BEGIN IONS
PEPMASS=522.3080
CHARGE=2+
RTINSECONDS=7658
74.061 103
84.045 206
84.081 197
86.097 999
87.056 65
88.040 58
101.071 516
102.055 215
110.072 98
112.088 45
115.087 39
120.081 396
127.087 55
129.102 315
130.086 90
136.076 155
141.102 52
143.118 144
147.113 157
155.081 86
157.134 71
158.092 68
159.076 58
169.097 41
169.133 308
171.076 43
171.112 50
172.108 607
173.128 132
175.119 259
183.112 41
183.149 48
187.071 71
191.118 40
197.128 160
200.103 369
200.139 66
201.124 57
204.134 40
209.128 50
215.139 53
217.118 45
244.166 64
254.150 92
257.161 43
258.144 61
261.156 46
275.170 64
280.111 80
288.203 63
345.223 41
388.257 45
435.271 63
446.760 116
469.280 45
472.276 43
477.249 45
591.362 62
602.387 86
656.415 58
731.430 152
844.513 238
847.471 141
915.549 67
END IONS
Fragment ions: y(1) +K at 147.113; y(2) +Q at 275.170; y(3) +L at 388.257; y(5) +TL at 602.387; y(6) +E at 731.430; y(7) +I at 844.513; y(8) +A at 915.549; b(2) +[Carbamidomethyl]-AA at 200.103; y(1)-H2O at 129.102; y(1)-NH3 at 130.086; y(2)-H2O at 257.161; y(2)-NH3 at 258.144; a(1) at 101.071; a(2) at 172.108; int TL-H2O at 197.128; int TL at 215.139; T immonium at 74.061; E-H2O immonium at 84.045; K-NH3 immonium at 84.081; L/I immonium at 86.097; E immonium at 102.055
Proposed peptide: [Carbamidomethyl]-AAIETLLQK [80%]

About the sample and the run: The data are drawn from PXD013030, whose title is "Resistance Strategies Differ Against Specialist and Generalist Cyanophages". The sample: organism: Synechococcus; treatment: cyanophage infection. Digestion of the proteins employed trypsin. Mass spectrometer: Q Exactive. Fragmentation method: HCD.